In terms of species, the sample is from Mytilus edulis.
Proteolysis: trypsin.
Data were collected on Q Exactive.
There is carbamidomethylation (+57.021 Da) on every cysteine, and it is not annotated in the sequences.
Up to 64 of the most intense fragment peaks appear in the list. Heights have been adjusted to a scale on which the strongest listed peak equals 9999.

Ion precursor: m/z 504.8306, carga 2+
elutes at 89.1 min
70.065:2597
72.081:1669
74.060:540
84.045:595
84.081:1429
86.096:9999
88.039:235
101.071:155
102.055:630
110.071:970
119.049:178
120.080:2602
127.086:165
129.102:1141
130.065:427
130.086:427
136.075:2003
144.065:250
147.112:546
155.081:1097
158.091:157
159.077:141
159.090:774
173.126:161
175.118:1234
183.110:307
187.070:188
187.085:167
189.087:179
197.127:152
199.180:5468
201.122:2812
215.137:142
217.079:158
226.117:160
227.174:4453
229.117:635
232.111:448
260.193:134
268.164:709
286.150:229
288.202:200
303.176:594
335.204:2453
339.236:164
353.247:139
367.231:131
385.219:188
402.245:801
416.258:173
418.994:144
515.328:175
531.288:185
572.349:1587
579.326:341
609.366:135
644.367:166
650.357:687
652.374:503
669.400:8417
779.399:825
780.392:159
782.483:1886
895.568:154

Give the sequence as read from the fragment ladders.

The precursor m/z of 504.8306 at charge 2+ translates to a neutral mass of 1007.647 Da.

y ladder, starting at 19.018 for water plus a proton, read from the C-terminus:
y1 175.118: +156.100 = R
y(n) 303.176: +128.058 = a gap consistent with Q, or A + G
y(n) 402.245: +99.069 = V
y(n) 515.328: +113.083 = L/I
y(n) 572.349: +57.021 = G
y(n) 669.400: +97.051 = P
y(n) 782.483: +113.083 = L/I
y(n) 895.568: +113.085 = L/I
Difference between MH+ and the last y ion: 113.09 = L/I

Combined: LLLPGLV<gap 128.058>R. These steps give only the mass of each gap. Read L as L or I.

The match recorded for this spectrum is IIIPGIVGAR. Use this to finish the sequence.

GA accounts for the 128.058 gap (calc. 128.059).
The whole peptide comes to 1007.649 Da, against 1007.647 measured.

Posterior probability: 0.99
Explained peaks: y1 175.118 | y3 303.176 | y4 402.245 | y5 515.328 | y6 572.349 | y7 669.400 | y7^2 335.204 | y8 782.483 | y9 895.568 | b2 227.174 | y1-17 158.091 | y3-17 286.150 | y4-17 385.219 | y7-17 652.374 | a2 199.180 | int PG-28 127.086 | int PG 155.081 | int IPG 268.164 | int PGIV 367.231 | Imm-P 70.065 | Imm-V 72.081 | Imm-L/I 86.096